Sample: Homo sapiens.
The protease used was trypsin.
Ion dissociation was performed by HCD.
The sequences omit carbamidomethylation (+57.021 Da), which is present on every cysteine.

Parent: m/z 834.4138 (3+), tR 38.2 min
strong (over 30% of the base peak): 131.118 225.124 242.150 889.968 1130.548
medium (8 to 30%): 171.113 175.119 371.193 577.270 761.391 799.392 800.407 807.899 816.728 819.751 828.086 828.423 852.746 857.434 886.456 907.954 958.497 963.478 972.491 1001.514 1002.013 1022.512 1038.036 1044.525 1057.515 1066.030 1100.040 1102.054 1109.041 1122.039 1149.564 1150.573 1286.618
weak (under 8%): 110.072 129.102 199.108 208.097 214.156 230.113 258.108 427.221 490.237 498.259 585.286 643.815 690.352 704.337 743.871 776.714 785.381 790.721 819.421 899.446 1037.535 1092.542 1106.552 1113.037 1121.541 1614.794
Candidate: LQESTQTVQSLHGSSR(cit)ALSNSNR - 0.90 / LQESTQTVQSLHGSSRALSNSN(deam)R - 0.05
Same sequence; the site is what is uncertain.
Modified residues: citrullination on R16 | Formula: C100H169N35O40 | Theoretical neutral mass: 2500.2266 Da | Precursor mass error: -2.8 ppm | Intensity explained: 54%
Fragment annotation (best match): 242.150 -> b2 | 1130.548 -> y21^2 | 225.124 -> b2-17 | 371.193 -> b3 | 1122.039 -> y21-17^2 | 761.391 -> y7 | 907.954 -> y17^2 | 1066.030 -> y20^2 | 1150.573 -> y11 isotope | 1149.564 -> y11 | 1286.618 -> y12 | 807.899 -> y15^2 | 577.270 -> y5 | 175.119 -> y1 | 1022.512 -> y19^2 | 857.434 -> y16^2 | 963.478 -> y18-17^2 | 1057.515 -> y20-17^2 | 799.392 -> y15-17^2 | 690.352 -> y6 | 899.446 -> y17-17^2 | 1121.541 -> y21-18^2 | 110.072 -> imm(H) | 490.237 -> y4 | 1092.542 -> y10 | 743.871 -> y14^2 | 258.108 -> int QE | 214.156 -> a2 | 643.815 -> y12^2 | 1614.794 -> y15 | 230.113 -> int TQ